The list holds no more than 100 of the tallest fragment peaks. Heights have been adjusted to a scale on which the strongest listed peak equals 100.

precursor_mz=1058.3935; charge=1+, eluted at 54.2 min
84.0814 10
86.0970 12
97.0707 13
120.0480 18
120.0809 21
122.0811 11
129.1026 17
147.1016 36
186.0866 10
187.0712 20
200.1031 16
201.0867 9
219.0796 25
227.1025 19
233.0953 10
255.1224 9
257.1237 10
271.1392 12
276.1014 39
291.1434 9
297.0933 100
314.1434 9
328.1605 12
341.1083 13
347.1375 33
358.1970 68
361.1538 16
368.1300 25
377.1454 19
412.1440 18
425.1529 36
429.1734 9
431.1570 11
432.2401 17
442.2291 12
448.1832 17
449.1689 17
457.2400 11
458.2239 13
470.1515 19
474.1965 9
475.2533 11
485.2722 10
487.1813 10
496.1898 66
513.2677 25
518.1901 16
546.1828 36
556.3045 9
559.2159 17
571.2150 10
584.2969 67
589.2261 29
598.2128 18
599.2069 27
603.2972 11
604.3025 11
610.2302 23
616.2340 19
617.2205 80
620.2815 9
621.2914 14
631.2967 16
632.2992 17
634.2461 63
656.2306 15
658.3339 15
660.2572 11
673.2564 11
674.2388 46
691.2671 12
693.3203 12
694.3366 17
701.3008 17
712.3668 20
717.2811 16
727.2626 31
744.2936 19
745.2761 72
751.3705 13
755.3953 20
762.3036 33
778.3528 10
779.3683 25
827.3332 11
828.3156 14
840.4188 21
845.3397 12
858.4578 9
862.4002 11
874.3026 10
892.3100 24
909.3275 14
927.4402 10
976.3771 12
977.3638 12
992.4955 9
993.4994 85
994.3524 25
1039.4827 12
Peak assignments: {"imm F": 120.0809, "b2": 187.0712, "internal-AGA": 200.1031, "y2-64": 233.0953, "internal-GAM[Oxidation]": 276.1014, "y2": 297.0933, "internal-NAGA": 314.1434, "internal-AGAM[Oxidation]": 347.1375, "y4-64": 361.1538, "y3": 368.1300, "internal-FDN": 377.1454, "y4": 425.1529, "internal-FDNA": 448.1832, "b4": 449.1689, "y5": 496.1898, "b5-17": 546.1828, "y6": 610.2302, "b6-18": 616.2340, "b6-17": 617.2205, "b6": 634.2461, "b7-18": 673.2564, "b7-17": 674.2388, "b7": 691.2671, "b8-18": 744.2936, "b8-17": 745.2761, "b8": 762.3036, "b9-64": 845.3397, "b9-17": 892.3100}
ID: GEFDNAGAM[Oxidation]M [70%]; or GEFDNAGAMM[Oxidation] [25%]
The site of the modification is ambiguous.
Precursor neutral mass: 1057.386 Da

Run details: Sample origin: Homo sapiens. Recorded for this sample: strain: HMy2.C1R transfected with HLA-B*40:02; material: B lymphoblastoid cells; extract: HLA class I-bound peptides (W6/32 immunoaffinity, acid elution). No protease step here; the peptides were measured undigested. Note that the data were acquired on Q Exactive with HCD fragmentation.